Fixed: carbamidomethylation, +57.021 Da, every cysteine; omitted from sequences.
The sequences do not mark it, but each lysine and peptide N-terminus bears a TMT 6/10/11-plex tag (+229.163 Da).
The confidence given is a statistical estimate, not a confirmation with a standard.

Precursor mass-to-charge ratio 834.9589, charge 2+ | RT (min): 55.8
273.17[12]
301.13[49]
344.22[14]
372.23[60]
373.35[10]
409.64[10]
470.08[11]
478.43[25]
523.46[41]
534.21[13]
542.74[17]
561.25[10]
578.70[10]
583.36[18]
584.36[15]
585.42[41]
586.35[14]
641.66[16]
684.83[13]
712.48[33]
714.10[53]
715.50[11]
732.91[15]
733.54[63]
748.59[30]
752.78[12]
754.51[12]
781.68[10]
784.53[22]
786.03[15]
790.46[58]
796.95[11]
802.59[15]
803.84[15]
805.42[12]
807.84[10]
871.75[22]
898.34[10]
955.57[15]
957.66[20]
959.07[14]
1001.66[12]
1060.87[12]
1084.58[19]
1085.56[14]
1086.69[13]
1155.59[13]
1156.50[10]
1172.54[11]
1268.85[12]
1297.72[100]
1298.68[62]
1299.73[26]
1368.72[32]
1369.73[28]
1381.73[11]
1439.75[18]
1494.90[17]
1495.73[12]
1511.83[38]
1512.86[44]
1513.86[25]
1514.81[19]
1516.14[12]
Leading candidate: AAPNENEEALLLR [0.99]
Molecular formula: C69[13C]4H122N19[15N]O24
Bond coverage: 9 of 12
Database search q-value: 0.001
Residues whose order the peaks leave open: P3-N4, N6-E7
Interpreted peaks:
  273.17 a1
  301.13 b1
  344.22 a2
  372.23 b2
  373.35 b2 isotope
  583.36 b4
  585.42 y5
  586.35 y5 isotope
  684.83 y12^2
  712.48 b5
  955.57 b7
  957.66 y8
  1084.58 b8
  1085.56 b8 isotope
  1155.59 b9
  1156.50 b9 isotope
  1297.72 y11
  1298.68 y11 isotope
  1368.72 y12
  1369.73 y12 isotope
  1381.73 b11
  1494.90 b12
  1495.73 b12 isotope

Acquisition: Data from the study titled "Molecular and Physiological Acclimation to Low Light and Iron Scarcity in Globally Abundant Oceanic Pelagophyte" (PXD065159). The sample derives from Pelagomonas calceolata. Sample conditions: strain: CCMP1756; material: cells; medium: Aquil synthetic seawater; mixed conditions: iron replete, deplete and resupply at high and low light, day and night, plus pooled reference; fraction: 10. enzyme=trypsin. For these measurements the instrument was LTQ Orbitrap Velos and fragmentation was done by CID. Low-resolution MS/MS; allow 0.5 m/z on fragment masses.